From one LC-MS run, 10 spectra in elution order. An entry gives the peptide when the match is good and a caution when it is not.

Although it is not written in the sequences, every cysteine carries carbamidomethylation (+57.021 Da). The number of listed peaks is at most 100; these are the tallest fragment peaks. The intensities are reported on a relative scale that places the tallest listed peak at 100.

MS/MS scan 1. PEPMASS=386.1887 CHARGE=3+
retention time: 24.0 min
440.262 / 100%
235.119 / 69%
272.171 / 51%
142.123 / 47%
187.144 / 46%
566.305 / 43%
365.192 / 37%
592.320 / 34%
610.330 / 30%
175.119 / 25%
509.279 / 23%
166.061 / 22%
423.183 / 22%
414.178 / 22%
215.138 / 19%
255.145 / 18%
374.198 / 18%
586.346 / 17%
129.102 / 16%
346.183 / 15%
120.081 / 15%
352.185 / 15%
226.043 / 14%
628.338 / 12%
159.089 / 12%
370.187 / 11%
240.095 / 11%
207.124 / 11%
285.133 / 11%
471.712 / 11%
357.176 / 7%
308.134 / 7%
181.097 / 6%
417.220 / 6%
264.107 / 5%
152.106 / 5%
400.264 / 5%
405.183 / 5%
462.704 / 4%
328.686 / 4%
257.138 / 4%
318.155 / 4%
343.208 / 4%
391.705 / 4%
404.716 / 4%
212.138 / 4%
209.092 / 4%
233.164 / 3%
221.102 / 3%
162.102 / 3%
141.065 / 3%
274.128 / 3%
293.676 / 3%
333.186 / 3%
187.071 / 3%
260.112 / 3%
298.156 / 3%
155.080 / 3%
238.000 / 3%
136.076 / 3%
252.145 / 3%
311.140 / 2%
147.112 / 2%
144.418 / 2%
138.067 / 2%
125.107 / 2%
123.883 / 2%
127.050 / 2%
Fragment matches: 175.119: y1 +R; 272.171: y2 +P; 343.208: y3 +A; 440.262: y4 +P; 423.183: y7²⁺ +HTS[+79.9663]; 471.712: y8²⁺ +P; 215.138: b2 +IT; 255.145: y2-NH3; 509.279: y5-H3PO4; 610.330: y6-H3PO4; 374.198: y7-H3PO4²⁺; 414.178: y7-H2O²⁺; 462.704: y8-H2O²⁺; 187.144: a2; 207.124: PH-CO internal; 235.119: PH internal
Call: ITPHTS[+79.9663]PAPR
Est. probability: 90%
Other contenders: ITPHT[+79.9663]SPAPR (prob. 10%)
These differ only in where the modification sits.
Chemical formula: C47H78N15O17P
Cleavages seen: 6 of 9
Species: Homo sapiens
Order not shown by the fragments: I1-T2, H4-S6

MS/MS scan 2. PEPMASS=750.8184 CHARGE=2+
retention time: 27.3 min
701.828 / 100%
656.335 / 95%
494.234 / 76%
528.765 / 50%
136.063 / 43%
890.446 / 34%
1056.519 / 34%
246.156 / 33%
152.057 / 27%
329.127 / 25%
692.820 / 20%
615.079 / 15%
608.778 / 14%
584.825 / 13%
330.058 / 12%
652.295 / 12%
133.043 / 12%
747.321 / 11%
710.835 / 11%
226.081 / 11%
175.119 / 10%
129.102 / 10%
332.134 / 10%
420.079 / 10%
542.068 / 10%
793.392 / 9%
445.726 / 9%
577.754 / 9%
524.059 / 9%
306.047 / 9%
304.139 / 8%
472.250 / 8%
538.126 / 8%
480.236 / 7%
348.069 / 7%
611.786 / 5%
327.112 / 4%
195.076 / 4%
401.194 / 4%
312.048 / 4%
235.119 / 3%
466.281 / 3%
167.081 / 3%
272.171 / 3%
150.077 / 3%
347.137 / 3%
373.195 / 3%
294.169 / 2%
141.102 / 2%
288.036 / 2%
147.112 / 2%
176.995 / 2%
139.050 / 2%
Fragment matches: 175.119: y1 +R; 246.156: y2 +A; 472.250: y4 +PE; 656.335: y6 +PS; 793.392: y7 +H; 890.446: y8 +P; 445.726: y8²⁺; 577.754: y10²⁺ +PS[+79.9663]; 347.137: b3 +VSC; 480.236: y9-H3PO4²⁺; 1056.519: y10-H3PO4; 528.765: y10-H3PO4²⁺; 608.778: y11-H3PO4²⁺; 652.295: y12-H3PO4²⁺; 329.127: b3-H2O; 747.321: b7-H3PO4; 701.828: p-H3PO4²⁺; 235.119: PH internal; 133.043: imm C(cam)
Call: VSCPS[+79.9663]PHPSPEAR
Est. probability: 99%
Other contenders: -
Chemical formula: C59H94N19O23PS
Cleavages seen: 7 of 12
Species: Homo sapiens
Order not shown by the fragments: V1-C3, P4-S5, P8-S9, P10-E11

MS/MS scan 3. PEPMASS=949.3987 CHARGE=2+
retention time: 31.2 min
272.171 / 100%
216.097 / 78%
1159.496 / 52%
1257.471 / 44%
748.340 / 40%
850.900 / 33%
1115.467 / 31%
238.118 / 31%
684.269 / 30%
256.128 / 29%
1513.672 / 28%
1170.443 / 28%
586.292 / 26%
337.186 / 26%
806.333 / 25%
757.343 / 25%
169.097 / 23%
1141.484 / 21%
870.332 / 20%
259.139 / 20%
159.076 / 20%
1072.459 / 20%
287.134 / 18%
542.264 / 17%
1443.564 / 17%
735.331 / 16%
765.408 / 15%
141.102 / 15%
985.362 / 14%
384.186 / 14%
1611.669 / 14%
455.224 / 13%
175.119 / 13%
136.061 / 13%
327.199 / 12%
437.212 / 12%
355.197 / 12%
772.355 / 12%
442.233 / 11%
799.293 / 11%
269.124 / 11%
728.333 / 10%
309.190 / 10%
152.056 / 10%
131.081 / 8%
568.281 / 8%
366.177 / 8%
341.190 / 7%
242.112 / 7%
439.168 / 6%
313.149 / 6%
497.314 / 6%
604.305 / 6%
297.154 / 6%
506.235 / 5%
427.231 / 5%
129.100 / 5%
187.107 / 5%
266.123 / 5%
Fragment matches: 175.119: y1 +R; 272.171: y2 +P; 439.168: y3 +S[+79.9663]; 684.269: y6 +GST; 799.293: y7 +D; 870.332: y8 +A; 985.362: y9 +D; 1170.443: y11 +GQ; 1257.471: y12 +S; 1443.564: y14 +SV; 1611.669: y16 +PA; 806.333: y16²⁺; 159.076: b2 +SA; 216.097: b3 +G; 287.134: b4 +A; 384.186: b5 +P; 455.224: b6 +A; 341.190: y3-H3PO4; 586.292: y6-H3PO4; 772.355: y8-H3PO4; 1072.459: y11-H3PO4; 1159.496: y12-H3PO4; 1513.672: y16-H3PO4; 757.343: y16-H3PO4²⁺; 269.124: b4-H2O; 366.177: b5-H2O; 437.212: b6-H2O; 131.081: a2; 259.139: a4; 427.231: a6; 141.102: AP-CO internal; 169.097: AP internal; 187.107: SV internal; 238.118: PAS-H2O internal; 256.128: PAS internal; 297.154: AGAP internal; 355.197: PASV internal
Call: SAGAPASVSGQDADGSTS[+79.9663]PR
Est. probability: 99%
Other contenders: -
Chemical formula: C71H117N24O35P
Cleavages seen: 14 of 19
Species: Homo sapiens
Order not shown by the fragments: S1-A2, S7-V8, G10-Q11, G15-T17

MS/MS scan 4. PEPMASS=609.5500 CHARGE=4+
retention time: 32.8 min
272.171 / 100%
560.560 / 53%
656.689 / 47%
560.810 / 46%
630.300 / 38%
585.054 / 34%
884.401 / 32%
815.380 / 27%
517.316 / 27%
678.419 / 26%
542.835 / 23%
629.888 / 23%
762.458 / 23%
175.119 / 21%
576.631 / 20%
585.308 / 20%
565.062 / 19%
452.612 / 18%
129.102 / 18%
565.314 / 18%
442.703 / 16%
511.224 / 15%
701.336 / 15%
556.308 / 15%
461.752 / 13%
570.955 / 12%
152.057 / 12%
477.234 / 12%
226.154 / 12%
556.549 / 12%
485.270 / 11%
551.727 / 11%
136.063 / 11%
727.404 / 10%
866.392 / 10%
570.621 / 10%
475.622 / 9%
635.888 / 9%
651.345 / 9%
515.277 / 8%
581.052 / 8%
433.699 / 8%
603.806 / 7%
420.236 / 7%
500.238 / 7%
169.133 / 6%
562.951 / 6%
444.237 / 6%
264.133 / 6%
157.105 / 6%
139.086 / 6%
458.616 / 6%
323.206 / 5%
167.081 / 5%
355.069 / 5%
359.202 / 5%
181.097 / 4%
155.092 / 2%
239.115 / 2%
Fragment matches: 175.119: y1 +R; 272.171: y2 +P; 727.404: y12²⁺; 485.270: y12³⁺; 157.105: b3²⁺ +RVG; 444.237: b4 +M; 515.277: b5 +A; 630.300: b6 +D; 701.336: b7 +A; 815.380: b8 +N; 517.316: y9-H3PO4²⁺; 629.888: y11-H3PO4²⁺; 678.419: y12-H3PO4²⁺; 884.401: b9-H3PO4; 442.703: b9-H3PO4²⁺; 603.806: b12-H3PO4²⁺; 585.054: p-H3PO4⁴⁺; 226.154: PK internal; 323.206: PPK internal; 585.308: p-H3PO4⁴⁺ iso1
Call: RVGMADANS[+79.9663]PPKPLSKPRT[+79.9663]PR
Est. probability: 75%
Other contenders: RVGMADANS[+79.9663]PPKPLS[+79.9663]KPRTPR (prob. 25%)
These differ only in where the modification sits.
Species: Homo sapiens

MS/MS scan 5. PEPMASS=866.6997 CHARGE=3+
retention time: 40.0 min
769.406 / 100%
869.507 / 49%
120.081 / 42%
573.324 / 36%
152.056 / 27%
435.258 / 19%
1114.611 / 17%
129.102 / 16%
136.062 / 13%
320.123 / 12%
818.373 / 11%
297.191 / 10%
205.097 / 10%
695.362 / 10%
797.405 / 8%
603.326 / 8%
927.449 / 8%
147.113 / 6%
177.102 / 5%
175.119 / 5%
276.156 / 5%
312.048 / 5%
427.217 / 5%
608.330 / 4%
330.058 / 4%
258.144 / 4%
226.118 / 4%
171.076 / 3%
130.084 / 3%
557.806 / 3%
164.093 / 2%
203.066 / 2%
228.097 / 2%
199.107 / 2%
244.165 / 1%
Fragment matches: 147.113: y1 +K; 276.156: y2 +E; 573.324: y5 +PTV; 869.507: y8 +PAK; 435.258: y8²⁺; 1114.611: y11 +GST; 557.806: y11²⁺; 608.330: y12²⁺ +T; 695.362: y14²⁺ +SS; 797.405: y16²⁺ +GF; 205.097: b2 +FG; 320.123: b3 +D; 129.102: y1-H2O; 130.084: y1-NH3; 258.144: y2-H2O; 177.102: a2; 199.107: TP internal; 203.066: DS internal; 297.191: PAK internal; 427.217: PTVE internal; 120.081: imm F
Call: FGDSS[+79.9663]DSDNGFSSTGSTPAKPTVEK
Est. probability: 30%
Other contenders: FGDSSDS[+79.9663]DNGFSSTGSTPAKPTVEK (prob. 30%); FGDS[+79.9663]SDSDNGFSSTGSTPAKPTVEK (prob. 25%)
These differ only in where the modification sits.
Species: Homo sapiens

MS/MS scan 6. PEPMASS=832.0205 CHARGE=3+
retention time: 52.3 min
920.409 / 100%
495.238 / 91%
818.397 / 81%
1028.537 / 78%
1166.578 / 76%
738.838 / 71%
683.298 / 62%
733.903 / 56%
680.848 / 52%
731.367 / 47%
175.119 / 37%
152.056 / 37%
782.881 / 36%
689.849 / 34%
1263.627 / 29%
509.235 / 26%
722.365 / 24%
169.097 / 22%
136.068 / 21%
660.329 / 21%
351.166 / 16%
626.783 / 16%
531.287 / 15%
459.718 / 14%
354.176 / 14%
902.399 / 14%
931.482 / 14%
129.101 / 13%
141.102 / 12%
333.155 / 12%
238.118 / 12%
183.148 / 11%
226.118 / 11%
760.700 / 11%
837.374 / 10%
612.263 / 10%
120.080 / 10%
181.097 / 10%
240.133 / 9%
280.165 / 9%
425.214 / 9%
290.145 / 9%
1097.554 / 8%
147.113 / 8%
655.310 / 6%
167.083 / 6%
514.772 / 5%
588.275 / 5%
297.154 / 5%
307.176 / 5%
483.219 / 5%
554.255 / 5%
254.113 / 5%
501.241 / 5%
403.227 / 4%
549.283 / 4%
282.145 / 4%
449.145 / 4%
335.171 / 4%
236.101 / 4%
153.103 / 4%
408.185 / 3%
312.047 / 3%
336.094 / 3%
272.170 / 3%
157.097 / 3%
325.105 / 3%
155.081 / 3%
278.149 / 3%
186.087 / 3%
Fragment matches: 175.119: y1 +R; 290.145: y2 +D; 403.227: y3 +L; 531.287: y4 +Q; 660.329: y5 +E; 731.367: y6 +A; 818.397: y7 +S; 931.482: y8 +L; 1028.537: y9 +P; 514.772: y9²⁺; 738.838: y13²⁺; 169.097: b2 +AP; 240.133: b3 +A; 297.154: b4 +G; 425.214: b5 +Q; 554.255: b6 +E; 683.298: b7 +E; 837.374: b9 +PG; 1097.554: y10-H3PO4; 549.283: y10-H3PO4²⁺; 689.849: y13-H3PO4²⁺; 408.185: b5-NH3; 920.409: b10-H3PO4; 141.102: a2; 155.081: PG internal; 186.087: GQ internal; 226.118: PAG internal; 282.145: PPS internal; 336.094: PGT[+79.9663] internal; 354.176: PAGQ internal; 449.145: PPSS[+79.9663] internal; 483.219: PAGQE internal; 612.263: PAGQEE internal
Call: APAGQEEPGT[+79.9663]PPSS[+79.9663]PLSAEQLDR
Est. probability: 98%
Other contenders: -
Chemical formula: C98H158N28O44P2
Cleavages seen: 17 of 22
Species: Homo sapiens
Order not shown by the fragments: A1-P2, P8-G9, P11-S14

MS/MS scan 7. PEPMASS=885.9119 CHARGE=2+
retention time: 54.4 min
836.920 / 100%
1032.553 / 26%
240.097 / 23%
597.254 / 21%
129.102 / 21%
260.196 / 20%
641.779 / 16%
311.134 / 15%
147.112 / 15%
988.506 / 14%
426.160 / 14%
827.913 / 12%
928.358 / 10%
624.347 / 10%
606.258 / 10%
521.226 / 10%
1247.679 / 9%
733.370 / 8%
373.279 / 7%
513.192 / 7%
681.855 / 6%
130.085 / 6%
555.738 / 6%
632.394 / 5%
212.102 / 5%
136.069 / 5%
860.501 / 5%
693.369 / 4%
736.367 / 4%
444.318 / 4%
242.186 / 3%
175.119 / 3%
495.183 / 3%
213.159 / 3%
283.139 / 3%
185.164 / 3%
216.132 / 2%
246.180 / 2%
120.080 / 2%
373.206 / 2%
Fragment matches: 147.112: y1 +K; 260.196: y2 +L; 373.279: y3 +I; 444.318: y4 +A; 632.394: y6 +ST; 860.501: y8 +DL; 1032.553: y10 +GD; 1247.679: y12 +SK; 624.347: y12²⁺; 681.855: y13²⁺ +D; 129.102: y1-H2O; 130.085: y1-NH3; 242.186: y2-H2O; 240.097: b3-H3PO4; 311.134: b4-H3PO4; 426.160: b5-H3PO4; 513.192: b6-H3PO4; 928.358: b10-H3PO4; 521.226: b11-H3PO4²⁺; 836.920: p-H3PO4²⁺; 216.132: SK internal; 373.206: LSTA internal
Call: [+42.0106]-AS[+79.9663]GADSKGDDLSTAILK
Est. probability: 99%
Other contenders: -
Chemical formula: C70H120N19O32P
Cleavages seen: 9 of 16
Species: Homo sapiens
Order not shown by the fragments: A1-A4, S6-K7, G8-D9, D10-L11, S12-T13

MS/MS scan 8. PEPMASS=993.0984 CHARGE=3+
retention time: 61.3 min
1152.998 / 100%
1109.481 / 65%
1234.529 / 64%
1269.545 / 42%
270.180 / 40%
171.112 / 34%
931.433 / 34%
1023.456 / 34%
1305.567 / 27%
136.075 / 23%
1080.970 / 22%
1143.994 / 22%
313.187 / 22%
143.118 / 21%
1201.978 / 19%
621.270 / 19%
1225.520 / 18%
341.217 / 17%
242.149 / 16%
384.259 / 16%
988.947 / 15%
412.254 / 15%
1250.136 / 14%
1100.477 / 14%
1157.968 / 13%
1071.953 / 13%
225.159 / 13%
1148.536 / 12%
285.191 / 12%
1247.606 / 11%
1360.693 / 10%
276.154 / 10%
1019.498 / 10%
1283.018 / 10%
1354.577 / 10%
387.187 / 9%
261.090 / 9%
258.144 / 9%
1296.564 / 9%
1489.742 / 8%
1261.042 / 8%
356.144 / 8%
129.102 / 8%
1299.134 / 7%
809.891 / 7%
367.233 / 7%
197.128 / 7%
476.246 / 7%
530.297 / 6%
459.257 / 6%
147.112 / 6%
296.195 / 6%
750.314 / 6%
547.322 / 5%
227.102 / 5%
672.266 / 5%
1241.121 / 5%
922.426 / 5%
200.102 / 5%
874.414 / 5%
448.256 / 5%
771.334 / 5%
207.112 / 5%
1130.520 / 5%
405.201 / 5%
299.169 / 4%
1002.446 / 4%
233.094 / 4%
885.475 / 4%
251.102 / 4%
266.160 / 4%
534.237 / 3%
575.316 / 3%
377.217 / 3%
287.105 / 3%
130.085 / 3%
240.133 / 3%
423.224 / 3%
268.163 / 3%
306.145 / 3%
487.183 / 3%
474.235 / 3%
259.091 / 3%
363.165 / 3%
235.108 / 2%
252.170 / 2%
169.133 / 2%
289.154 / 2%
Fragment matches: 147.112: y1 +K; 276.154: y2 +E; 405.201: y3 +E; 534.237: y4 +E; 621.270: y5 +S; 750.314: y6 +E; 1019.498: y8 +RL; 1148.536: y9 +E; 1247.606: y10 +V; 1360.693: y11 +L; 1489.742: y12 +E; 809.891: y13²⁺ +E; 874.414: y14²⁺ +E; 931.433: y15²⁺ +N; 988.947: y16²⁺ +D; 1201.978: y20²⁺; 171.112: b2 +GL; 270.180: b3 +V; 341.217: b4 +A; 412.254: b5 +A; 575.316: b6 +Y; 129.102: y1-H2O; 130.085: y1-NH3; 258.144: y2-H2O; 387.187: y3-H2O; 1130.520: y9-H2O; 922.426: y15-H2O²⁺; 1023.456: y17-H3PO4²⁺; 1080.970: y18-H3PO4²⁺; 1109.481: y19-H3PO4²⁺; 1152.998: y20-H3PO4²⁺; 1234.529: y21-H3PO4²⁺; 1305.567: y23-H3PO4²⁺; 252.170: b3-H2O; 143.118: a2; 384.259: a5; 547.322: a6; 207.112: AY-CO internal; 235.108: AY internal; 242.149: VAA internal; 251.102: YS internal; 259.091: EE internal; 306.145: AAY internal; 136.075: imm Y
Call: GLVAAYSGDS[+79.9663]DNEEELVERLESEEEK
Est. probability: 99%
Other contenders: -
Chemical formula: C120H190N31O55P
Cleavages seen: 20 of 25
Species: Homo sapiens
Order not shown by the fragments: G1-L2, S7-S10, R19-L20

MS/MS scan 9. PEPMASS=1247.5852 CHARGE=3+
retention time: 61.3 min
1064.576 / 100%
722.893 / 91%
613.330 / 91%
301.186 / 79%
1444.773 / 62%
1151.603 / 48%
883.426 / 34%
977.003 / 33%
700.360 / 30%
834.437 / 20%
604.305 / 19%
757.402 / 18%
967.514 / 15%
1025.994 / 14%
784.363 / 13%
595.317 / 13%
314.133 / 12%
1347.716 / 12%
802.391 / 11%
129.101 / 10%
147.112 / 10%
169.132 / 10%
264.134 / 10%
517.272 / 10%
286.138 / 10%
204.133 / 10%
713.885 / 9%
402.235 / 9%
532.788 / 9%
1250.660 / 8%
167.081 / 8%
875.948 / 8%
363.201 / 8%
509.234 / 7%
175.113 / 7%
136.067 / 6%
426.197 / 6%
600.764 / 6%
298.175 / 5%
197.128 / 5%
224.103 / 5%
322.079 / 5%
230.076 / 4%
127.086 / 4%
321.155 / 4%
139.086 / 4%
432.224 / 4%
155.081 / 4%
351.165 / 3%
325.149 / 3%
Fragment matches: 147.112: y1 +K; 204.133: y2 +G; 301.186: y3 +P; 402.235: y4 +T; 613.330: y7 +PGG; 700.360: y8 +S; 967.514: y11 +GPL; 1064.576: y12 +P; 532.788: y12²⁺; 1151.603: y13 +S; 1250.660: y14 +V; 1347.716: y15 +P; 1444.773: y16 +P; 722.893: y16²⁺; 883.426: y19²⁺ +PGS[+79.9663]; 1025.994: y22²⁺ +PST; 129.101: y1-H2O; 595.317: y7-H2O; 713.885: y16-H2O²⁺; 757.402: y17-H3PO4²⁺; 834.437: y19-H3PO4²⁺; 977.003: y22-H3PO4²⁺; 784.363: b8-H2O; 127.086: PG-CO internal; 155.081: PG internal; 169.132: PV-CO internal; 197.128: PV internal; 230.076: DN internal; 286.138: VAD internal; 298.175: PVT internal; 314.133: PES internal; 322.079: PGS[+79.9663] internal
Call: AMVADNSLYDPESPVTPSTPGS[+79.9663]PPVSPGPLSPGGTPGK
Est. probability: 90%
Other contenders: -
Chemical formula: C160H251N40O59PS
Cleavages seen: 14 of 37
Species: Homo sapiens
Order not shown by the fragments: A1-T16, P17-T19, P20-S22, G28-L30, P32-G34

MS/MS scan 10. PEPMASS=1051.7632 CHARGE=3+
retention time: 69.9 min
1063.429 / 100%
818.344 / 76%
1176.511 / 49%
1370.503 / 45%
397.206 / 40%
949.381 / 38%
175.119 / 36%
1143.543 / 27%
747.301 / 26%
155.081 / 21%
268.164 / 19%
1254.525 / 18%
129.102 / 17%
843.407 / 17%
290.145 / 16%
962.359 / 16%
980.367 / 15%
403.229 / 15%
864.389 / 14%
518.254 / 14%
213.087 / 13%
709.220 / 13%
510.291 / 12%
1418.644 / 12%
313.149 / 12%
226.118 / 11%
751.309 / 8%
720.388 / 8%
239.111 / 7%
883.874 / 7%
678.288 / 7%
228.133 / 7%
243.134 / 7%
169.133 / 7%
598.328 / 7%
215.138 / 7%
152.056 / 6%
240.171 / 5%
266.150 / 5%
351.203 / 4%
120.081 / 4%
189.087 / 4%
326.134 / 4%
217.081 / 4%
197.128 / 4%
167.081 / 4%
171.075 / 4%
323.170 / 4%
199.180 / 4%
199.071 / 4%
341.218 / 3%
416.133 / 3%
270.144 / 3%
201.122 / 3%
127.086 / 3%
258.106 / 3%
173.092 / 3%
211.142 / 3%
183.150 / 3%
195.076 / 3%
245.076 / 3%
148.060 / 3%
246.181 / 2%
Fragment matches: 175.119: y1 +R; 290.145: y2 +D; 403.229: y3 +L; 518.254: y4 +D; 678.288: y5 +C; 239.111: b2 +HT; 709.220: b6; 980.367: b9 +GTI; 1370.503: b13; 747.301: y6-H3PO4; 818.344: y7-H3PO4; 949.381: y8-H3PO4; 1176.511: y10-H3PO4; 1418.644: y12-H3PO4; 843.407: y15-H3PO4²⁺; 962.359: b9-H2O; 127.086: PG-CO internal; 155.081: PG internal; 171.075: ST-H2O internal; 189.087: ST internal; 197.128: TI-H2O internal; 199.071: TD-H2O internal; 213.087: DP internal; 215.138: TI internal; 217.081: TD internal; 228.133: LN internal; 243.134: LE internal; 268.164: PGL internal; 341.218: ILN internal; 397.206: PGLE internal; 510.291: PGLEI internal
Call: HTS[+79.9663]STDGTITSSDPGLEILNMAS[+79.9663]CDLDR
Est. probability: 45%
Other contenders: HTSS[+79.9663]TDGTITSSDPGLEILNMAS[+79.9663]CDLDR (prob. 40%); HTSST[+79.9663]DGTITSSDPGLEILNMAS[+79.9663]CDLDR (prob. 10%)
These differ only in where the modification sits.
Species: Homo sapiens

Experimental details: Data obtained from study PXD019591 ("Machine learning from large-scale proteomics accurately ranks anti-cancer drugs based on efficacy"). Source species: Homo sapiens. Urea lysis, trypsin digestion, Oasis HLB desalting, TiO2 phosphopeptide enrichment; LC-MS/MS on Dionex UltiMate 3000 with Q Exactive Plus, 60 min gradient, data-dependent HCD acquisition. Recorded for this sample: material: cancer cell line. The proteins underwent trypsin digestion. The mass spectrometer used for acquisition was Q Exactive Plus.